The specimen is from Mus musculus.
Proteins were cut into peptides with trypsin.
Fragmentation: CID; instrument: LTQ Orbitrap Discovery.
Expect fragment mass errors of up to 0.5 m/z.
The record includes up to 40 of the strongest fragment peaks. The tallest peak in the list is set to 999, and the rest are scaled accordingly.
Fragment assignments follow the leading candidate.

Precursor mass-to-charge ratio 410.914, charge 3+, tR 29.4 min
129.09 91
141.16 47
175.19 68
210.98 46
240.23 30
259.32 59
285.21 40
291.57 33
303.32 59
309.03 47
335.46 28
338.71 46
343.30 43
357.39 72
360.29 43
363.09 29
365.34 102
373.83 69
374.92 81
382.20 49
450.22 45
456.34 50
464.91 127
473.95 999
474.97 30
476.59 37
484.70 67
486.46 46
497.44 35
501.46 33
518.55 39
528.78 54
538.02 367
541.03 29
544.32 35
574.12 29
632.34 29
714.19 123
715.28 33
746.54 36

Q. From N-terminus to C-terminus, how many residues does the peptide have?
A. It has 10 residues.

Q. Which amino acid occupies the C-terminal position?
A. Arginine, written R.

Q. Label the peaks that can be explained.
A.
175.19	y1 +R
303.32	y2 +K
632.34	y5 +DIT
746.54	y6 +N
373.83	y6 2+
473.95	y8 2+ +SL
538.02	y9 2+ +K
714.19	b6
129.09	a1
464.91	b8 2+ or y8-H2O 2+
715.28	b6 isotope

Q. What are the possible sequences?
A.
#1 [Carbamidomethyl]-VKSLNDITKR (good, 85%)

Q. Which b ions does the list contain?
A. b6.

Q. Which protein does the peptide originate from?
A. ATP synthase peripheral stalk subunit OSCP, mitochondrial (Atp5po, Q9DB20), residues 89 to 98.